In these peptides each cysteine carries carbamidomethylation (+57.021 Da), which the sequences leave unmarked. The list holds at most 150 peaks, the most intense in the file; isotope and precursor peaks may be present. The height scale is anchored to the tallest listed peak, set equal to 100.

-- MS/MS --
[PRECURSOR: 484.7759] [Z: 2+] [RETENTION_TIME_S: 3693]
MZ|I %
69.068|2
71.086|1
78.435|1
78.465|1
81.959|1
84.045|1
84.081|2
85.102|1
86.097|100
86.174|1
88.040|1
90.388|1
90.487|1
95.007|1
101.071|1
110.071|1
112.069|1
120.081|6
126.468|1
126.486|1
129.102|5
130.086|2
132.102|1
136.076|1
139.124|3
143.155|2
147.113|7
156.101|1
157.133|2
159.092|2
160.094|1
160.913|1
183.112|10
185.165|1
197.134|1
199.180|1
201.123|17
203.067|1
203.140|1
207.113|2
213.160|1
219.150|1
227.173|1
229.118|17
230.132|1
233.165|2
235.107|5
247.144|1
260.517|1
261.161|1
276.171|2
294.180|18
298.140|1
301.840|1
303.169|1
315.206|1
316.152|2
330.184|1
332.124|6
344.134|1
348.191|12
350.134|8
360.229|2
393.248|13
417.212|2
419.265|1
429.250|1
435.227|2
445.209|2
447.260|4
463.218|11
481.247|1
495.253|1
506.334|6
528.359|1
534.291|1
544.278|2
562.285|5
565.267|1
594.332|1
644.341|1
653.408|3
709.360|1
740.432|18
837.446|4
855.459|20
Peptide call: IDSFIVFK, very strong
Theoretical neutral mass: 967.5379 Da
Error: -0.6 ppm
Share of listed intensity explained: 86%
Bonds covered: 7 of 7
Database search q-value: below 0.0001
Protein match: Clp ATPase C-terminal domain-containing protein (SMACR_05731, A0A8S8ZH05)
Residues: 612-619
Precursor neutral mass: 967.537 Da
Marked peaks: 86.10 [immonium L/I], 855.46 [y(7)], 294.18 [y(2)], 740.43 [y(6)], 201.12 [a(2)], 229.12 [b(2)], 393.25 [y(3)], 348.19 [internal SFI], 463.22 [b(4)], 350.13 [internal DSF], 147.11 [y(1)], 120.08 [immonium F], 332.12 [internal DSF-H2O], 506.33 [y(4)], 235.11 [internal SF], 129.10 [y(1)-H2O], 447.26 [internal SFIV], 837.45 [y(7)-H2O], 207.11 [internal SF-CO], 233.17 [internal FI-CO], 435.23 [a(4)], 276.17 [y(2)-H2O], 130.09 [y(1)-NH3], 84.08 [immonium K-NH3], 445.21 [b(4)-H2O], 360.23 [internal FIV], 316.15 [b(3)], 213.16 [internal IV], 298.14 [b(3)-H2O], 219.15 [internal VF-CO], 261.16 [internal FI], 203.07 [internal DS], 185.17 [internal IV-CO], 247.14 [internal VF], 88.04 [immonium D]

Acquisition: Species sampled: Sordaria macrospora. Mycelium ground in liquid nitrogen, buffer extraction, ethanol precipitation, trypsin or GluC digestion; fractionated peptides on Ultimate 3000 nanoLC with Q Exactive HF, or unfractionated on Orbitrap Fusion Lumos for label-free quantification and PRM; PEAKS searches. Conditions of this sample: strain: R19027 (wild type); genotype: wild type; genome: PRJNA391581; material: mycelium; time: 7 days; medium: BMM liquid medium; method: trypsin digestion, pH 8. Proteins were cut into peptides with trypsin.